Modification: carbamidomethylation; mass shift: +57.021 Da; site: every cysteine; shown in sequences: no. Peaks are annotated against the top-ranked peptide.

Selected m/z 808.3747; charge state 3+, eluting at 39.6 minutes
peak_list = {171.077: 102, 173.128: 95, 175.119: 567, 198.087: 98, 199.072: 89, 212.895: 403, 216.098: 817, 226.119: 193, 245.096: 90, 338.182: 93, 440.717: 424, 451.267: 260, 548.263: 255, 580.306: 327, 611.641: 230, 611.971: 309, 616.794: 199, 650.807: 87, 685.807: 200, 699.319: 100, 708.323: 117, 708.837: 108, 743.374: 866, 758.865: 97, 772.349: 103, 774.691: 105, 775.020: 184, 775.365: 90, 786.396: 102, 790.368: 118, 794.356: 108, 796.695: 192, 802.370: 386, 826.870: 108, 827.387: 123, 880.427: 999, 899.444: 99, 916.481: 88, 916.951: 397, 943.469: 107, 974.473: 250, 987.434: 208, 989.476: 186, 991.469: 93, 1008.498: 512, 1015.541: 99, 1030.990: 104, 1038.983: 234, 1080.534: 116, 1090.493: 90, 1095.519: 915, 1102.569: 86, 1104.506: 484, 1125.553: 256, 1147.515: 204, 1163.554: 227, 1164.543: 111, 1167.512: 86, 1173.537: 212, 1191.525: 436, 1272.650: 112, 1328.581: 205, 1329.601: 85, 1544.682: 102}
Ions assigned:
* 880.43 = y(6)
* 1095.52 = y(8)
* 743.37 = y(5)
* 216.10 = b(2)
* 175.12 = y(1)
* 1008.50 = y(7)
* 1104.51 = y(17)(2+)
* 1191.53 = b(10)
* 440.72 = y(6)(2+)
* 916.95 = y(14)(2+)
* 802.37 = precursor-H2O(3+)
* 580.31 = y(4)
* 451.27 = y(3)
* 548.26 = y(8)(2+)
* 974.47 = y(15)(2+)
* 1038.98 = y(16)(2+)
* 1173.54 = b(10)-H2O
* 1328.58 = b(11)
* 616.79 = y(9)(2+)
* 775.02 = y(18)(3+) 13C
* 708.32 = b(12)(2+)
* 708.84 = y(11)-H2O(2+)
* 774.69 = y(18)(3+)
* 772.35 = b(13)(2+)
* 699.32 = b(12)-H2O(2+)
* 198.09 = b(2)-H2O
* 991.47 = y(7)-NH3
* 338.18 = y(2)
* 1090.49 = b(9)
* 199.07 = b(2)-NH3
ID: TNMEDLRETTHSQHYELYR
Confidence: 0.99
Modifications: none
Monoisotopic mass: 2422.0972 Da
Error: +2.1 ppm
Intensity explained: 67%
Backbone bonds with an ion: 15 of 18
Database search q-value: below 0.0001
Protein: Septin (DPMN_159526, A0A9D4IMX2)

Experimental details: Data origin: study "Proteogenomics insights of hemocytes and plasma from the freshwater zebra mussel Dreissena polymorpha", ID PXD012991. This one is from Dreissena polymorpha. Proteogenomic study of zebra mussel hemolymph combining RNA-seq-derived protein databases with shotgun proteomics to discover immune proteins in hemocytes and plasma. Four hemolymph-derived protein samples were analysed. The protein sample was treated with trypsin for digestion. MS instrument: Q Exactive.